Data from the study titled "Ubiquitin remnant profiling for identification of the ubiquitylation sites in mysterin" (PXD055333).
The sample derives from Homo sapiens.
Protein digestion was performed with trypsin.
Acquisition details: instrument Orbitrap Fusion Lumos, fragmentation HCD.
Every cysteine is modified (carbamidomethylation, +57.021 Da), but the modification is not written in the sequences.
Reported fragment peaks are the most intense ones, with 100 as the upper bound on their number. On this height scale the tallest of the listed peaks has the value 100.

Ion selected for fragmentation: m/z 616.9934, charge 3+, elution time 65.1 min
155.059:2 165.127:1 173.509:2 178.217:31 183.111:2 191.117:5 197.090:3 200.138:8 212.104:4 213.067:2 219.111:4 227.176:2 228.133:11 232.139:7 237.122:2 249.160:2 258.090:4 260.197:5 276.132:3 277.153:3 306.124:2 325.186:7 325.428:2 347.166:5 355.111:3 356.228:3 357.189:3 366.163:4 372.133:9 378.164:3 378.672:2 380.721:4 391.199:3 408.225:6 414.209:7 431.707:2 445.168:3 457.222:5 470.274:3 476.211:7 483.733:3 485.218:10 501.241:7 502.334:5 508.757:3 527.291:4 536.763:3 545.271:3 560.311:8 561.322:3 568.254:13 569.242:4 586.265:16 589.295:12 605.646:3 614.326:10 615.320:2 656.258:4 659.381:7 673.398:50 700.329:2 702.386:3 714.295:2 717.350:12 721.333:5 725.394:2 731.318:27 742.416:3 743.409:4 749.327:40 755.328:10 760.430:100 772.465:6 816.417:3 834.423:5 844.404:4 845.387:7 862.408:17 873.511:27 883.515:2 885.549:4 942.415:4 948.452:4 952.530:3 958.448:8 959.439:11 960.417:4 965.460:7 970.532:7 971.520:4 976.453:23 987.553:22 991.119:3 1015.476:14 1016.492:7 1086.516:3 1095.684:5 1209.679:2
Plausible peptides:
1. CPNLTYLNLSGNK(+114.04)IK: 0.95
Modifications: a diglycine remnant of ubiquitin on K13
Calculated mass: 1847.9564 Da
Mass error: +1.1 ppm
Share of listed intensity explained: 64%
Neutral mass: 1847.958 Da
Order not shown by the fragments: C1-P2, G11-N12, I14-K15
Matched peaks: y6 (760.430), y5 (673.398), b6 (749.327), b6-18 (731.318), y7 (873.511), b8 (976.453), y8 (987.553), b7 (862.408), b5 (586.265), b5-18 (568.254), int. PNLTY (589.295), int. NL (228.133), b4 (485.218), b3 (372.133), int. NL-28 (200.138), b8-18 (958.448), y8-17 (970.532), int. GNK(+114.04) (414.209), b7-17 (845.387), int. SGNK(+114.04) (501.241), int. PNL (325.186), y3 (502.334), y2 (260.197), a4 (457.222), a6 (721.333), int. GNK(+114.04)I (527.291), b5-17 (569.242), b7-18 (844.404), y6-17 (743.409), y6(2+) (380.721), b2 (258.090), int. PN (212.104), y6-18 (742.416), int. YLN (391.199), int. NK(+114.04) (357.189), int. NK(+114.04)I (470.274), int. K(+114.04)I (356.228), int. YL (277.153), int. YL-28 (249.160)